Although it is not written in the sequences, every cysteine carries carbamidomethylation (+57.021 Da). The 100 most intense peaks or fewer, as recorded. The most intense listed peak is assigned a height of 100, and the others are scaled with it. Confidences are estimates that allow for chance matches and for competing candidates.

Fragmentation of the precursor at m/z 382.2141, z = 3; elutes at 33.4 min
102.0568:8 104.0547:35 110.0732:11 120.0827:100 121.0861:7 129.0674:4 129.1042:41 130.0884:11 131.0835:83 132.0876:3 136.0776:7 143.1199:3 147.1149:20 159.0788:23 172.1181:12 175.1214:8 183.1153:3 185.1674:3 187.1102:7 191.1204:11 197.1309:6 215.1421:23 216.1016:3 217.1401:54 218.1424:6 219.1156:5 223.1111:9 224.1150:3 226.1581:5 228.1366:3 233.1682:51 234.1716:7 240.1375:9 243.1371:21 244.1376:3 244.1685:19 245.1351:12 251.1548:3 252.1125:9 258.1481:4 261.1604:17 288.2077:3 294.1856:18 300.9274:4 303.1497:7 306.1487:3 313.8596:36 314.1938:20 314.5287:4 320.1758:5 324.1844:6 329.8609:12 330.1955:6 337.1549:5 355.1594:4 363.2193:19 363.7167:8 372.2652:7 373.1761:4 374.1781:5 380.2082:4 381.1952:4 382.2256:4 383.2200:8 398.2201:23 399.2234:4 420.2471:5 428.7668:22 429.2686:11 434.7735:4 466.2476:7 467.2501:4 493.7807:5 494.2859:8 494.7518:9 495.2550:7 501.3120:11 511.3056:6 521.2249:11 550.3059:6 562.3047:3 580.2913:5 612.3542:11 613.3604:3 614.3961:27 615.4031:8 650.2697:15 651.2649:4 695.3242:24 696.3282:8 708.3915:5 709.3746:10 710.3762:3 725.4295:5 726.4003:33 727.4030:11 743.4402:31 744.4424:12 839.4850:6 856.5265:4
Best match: SAFINTIHNK
How sure: 0.99
Other possibilities: none close
PTMs: none
Chemical formula: C51H81N15O15
Intensity explained: 37%
Backbone bonds with an ion: 8 of 9
Protein: tRNA N6-adenosine threonylcarbamoyltransferase (tsaD, A0A1D2LWQ3)
Location: 218-227
Observed mass: 1143.620 Da
Residues the ladder does not order: S1-A2
Ion assignments: H immonium 110.0732; F immonium 120.0827; F immonium M+1 121.0861; y1-H2O 129.1042; y1-NH3 130.0884; y2++ 131.0835; y1 147.1149; b2 159.0788; y2 261.1604; b3 306.1487; y3-H2O 380.2082; y3 398.2201; y3 M+1 399.2234; y7++ 420.2471; int NTIH 466.2476; int NTIH M+1 467.2501; y8++ 493.7807; y4 511.3056; y5 612.3542; y5 M+1 613.3604; y6-H2O 708.3915; y6-NH3 709.3746; y6-NH3 M+1 710.3762; y6 726.4003; y6 M+1 727.4030; y7 839.4850

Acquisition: Sample details: material: bacterial cells; medium: meat simulation medium; time: exponential growth phase. Peptides were generated by digestion with trypsin. The peptide ions were fragmented by HCD; the mass spectrometer was Q Exactive HF-X.